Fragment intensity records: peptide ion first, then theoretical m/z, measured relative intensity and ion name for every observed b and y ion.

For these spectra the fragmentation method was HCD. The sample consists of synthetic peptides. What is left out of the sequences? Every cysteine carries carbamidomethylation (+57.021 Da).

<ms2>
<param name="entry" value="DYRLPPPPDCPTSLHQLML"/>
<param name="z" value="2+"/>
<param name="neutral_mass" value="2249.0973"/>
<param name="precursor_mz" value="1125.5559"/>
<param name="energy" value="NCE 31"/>
<mz_values>937.95 994.49 873.92 548.28 1060.01 1051.52 435.20 1068.04 641.34 645.34 742.39 1199.59 520.28 839.44 1211.55 851.92 936.49 986.51 1039.56 263.14 504.29 748.85 805.39 841.46 1409.65 705.33 908.46 1411.67 1508.72 1609.77</mz_values>
<intensity_values>100 73 42 37 37 32 24 24 18 13 11 10 8 6 6 5 5 5 5 3 3 3 3 3 3 2 2 2 2 2</intensity_values>
<assignment>"b16²⁺" "b17²⁺" "b15²⁺" "b4" "b18²⁺" "b9" "b3" "y18²⁺" "y5" "b5" "b6" "y10" "y9²⁺" "b7" "b10" "y15²⁺" "b8" "y17²⁺" "y9" "y2" "y4" "b13²⁺" "b14²⁺" "y7" "b12" "b12²⁺" "y16²⁺" "y12" "y13" "b14"</assignment>
</ms2>

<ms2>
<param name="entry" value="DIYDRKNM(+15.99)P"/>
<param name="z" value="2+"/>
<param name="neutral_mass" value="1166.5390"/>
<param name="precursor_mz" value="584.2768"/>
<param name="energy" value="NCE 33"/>
<mz_values>470.22 939.44 776.37 661.35 229.12 388.69 331.18 526.76 392.18 507.21</mz_values>
<intensity_values>100 75 73 50 46 25 20 19 6 5</intensity_values>
<assignment>"y7²⁺" "y7" "y6" "y5" "b2" "y6²⁺" "y5²⁺" "y8²⁺" "b3" "b4"</assignment>
</ms2>

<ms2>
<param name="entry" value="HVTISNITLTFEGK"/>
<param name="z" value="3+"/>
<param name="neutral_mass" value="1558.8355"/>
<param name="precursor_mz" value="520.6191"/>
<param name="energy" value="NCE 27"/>
<mz_values>652.34 795.42 694.38 581.29 433.74 765.43 480.25 451.27 237.13 204.13 538.30 333.18 383.22 866.47 908.51 338.18 398.22 347.69 326.67 269.65 291.15 540.81 454.76</mz_values>
<intensity_values>100 94 70 64 24 24 21 15 13 11 8 7 7 7 6 5 5 4 3 2 2 2 1</intensity_values>
<assignment>"b6" "y7" "y6" "y5" "b8²⁺" "b7" "y4" "b4" "b2" "y2" "b5" "y3" "b7²⁺" "b8" "y8" "b3" "y7²⁺" "y6²⁺" "b6²⁺" "b5²⁺" "y5²⁺" "b10²⁺" "y8²⁺"</assignment>
</ms2>

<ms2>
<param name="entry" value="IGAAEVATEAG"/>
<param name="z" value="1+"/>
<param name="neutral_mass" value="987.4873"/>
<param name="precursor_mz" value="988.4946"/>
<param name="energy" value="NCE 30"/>
<mz_values>442.23 541.30 313.19 612.34 242.15 713.38 842.43 171.11</mz_values>
<intensity_values>100 80 57 47 44 23 23 17</intensity_values>
<assignment>"b5" "b6" "b4" "b7" "b3" "b8" "b9" "b2"</assignment>
</ms2>

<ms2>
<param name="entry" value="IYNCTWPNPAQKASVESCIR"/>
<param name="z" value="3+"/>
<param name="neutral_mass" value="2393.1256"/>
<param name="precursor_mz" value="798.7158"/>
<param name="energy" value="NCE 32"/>
<mz_values>778.90 673.35 921.45 871.94 922.46 1059.50 850.41 277.15 664.31 1002.47 1049.54 1345.69 535.27 1177.60 391.20 730.37 175.12 763.38 1556.78 652.28 551.23</mz_values>
<intensity_values>100 40 33 30 29 25 24 20 18 15 15 12 10 10 9 9 8 8 4 3 2</intensity_values>
<assignment>"y14²⁺" "y12²⁺" "y8" "y15²⁺" "y16²⁺" "y18²⁺" "y7" "b2" "y5" "y17²⁺" "y9" "y12" "y4" "y10" "b3" "y13²⁺" "y1" "y6" "y14" "b5" "b4"</assignment>
</ms2>

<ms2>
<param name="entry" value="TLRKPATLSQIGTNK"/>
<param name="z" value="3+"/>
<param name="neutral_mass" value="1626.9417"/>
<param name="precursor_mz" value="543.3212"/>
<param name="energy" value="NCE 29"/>
<mz_values>747.40 419.22 532.31 441.28 548.83 667.42 147.11 660.37 860.48 384.74 605.37 215.14 261.16 484.80 499.34 334.22 881.56 371.24 741.43 961.53 633.88 768.47 362.20 684.40 374.20 707.41 968.59 430.75 1096.65 298.70 330.69 565.31 1032.57 186.12</mz_values>
<intensity_values>100 62 56 44 44 32 26 26 26 21 19 18 17 14 13 12 12 10 10 10 9 9 8 8 6 6 5 4 4 3 3 3 3 1</intensity_values>
<assignment>"y7" "y4" "y5" "b8²⁺" "b10²⁺" "b6" "y1" "y6" "y8" "b7²⁺" "b11²⁺" "b2" "y2" "b9²⁺" "b4" "b6²⁺" "b8" "b3" "b14²⁺" "y9" "b12²⁺" "b7" "y3" "b13²⁺" "y7²⁺" "y13²⁺" "b9" "y8²⁺" "b10" "b5²⁺" "y6²⁺" "y11²⁺" "y10" "b3²⁺"</assignment>
</ms2>

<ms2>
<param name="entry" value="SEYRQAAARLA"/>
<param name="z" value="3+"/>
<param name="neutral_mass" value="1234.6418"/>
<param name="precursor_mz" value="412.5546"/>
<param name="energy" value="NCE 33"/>
<mz_values>510.29 574.81 501.31 430.28 217.08 428.76 700.41 572.35 203.14 664.30</mz_values>
<intensity_values>100 21 17 16 11 9 9 7 4 4</intensity_values>
<assignment>"y9²⁺" "y10²⁺" "y5" "y4" "b2" "y8²⁺" "y7" "y6" "y2" "b5"</assignment>
</ms2>

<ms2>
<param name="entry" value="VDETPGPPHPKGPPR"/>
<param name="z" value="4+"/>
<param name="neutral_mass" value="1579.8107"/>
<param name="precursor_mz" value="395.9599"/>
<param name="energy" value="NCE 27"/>
<mz_values>491.78 568.82 651.39 520.29 379.55 443.26 445.19 394.73 215.10 326.20 328.19 426.25 344.15 885.51 175.12 619.34 554.34 599.27 788.45 413.23 272.17 369.22</mz_values>
<intensity_values>100 91 80 75 69 40 34 24 23 20 20 19 12 12 8 8 6 6 6 5 2 2</intensity_values>
<assignment>"y9²⁺" "y11²⁺" "y6" "y10²⁺" "y11³⁺" "y8²⁺" "b4" "y7²⁺" "b2" "y6²⁺" "y9³⁺" "y4" "b3" "y8" "y1" "y12²⁺" "y5" "b6" "y7" "y12³⁺" "y2" "y3"</assignment>
</ms2>

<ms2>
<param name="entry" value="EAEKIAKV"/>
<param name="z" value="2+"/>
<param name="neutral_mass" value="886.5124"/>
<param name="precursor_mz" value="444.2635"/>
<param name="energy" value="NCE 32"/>
<mz_values>385.72 246.18 770.44 118.09 317.22 687.44 558.40 430.30 201.09 379.74 642.35 571.31 758.48 330.13 279.70 458.22</mz_values>
<intensity_values>100 75 65 63 59 51 49 48 42 39 35 28 23 16 15 11</intensity_values>
<assignment>"b7²⁺" "y2" "b7" "y1" "y3" "y6" "y5" "y4" "b2" "y7²⁺" "b6" "b5" "y7" "b3" "y5²⁺" "b4"</assignment>
</ms2>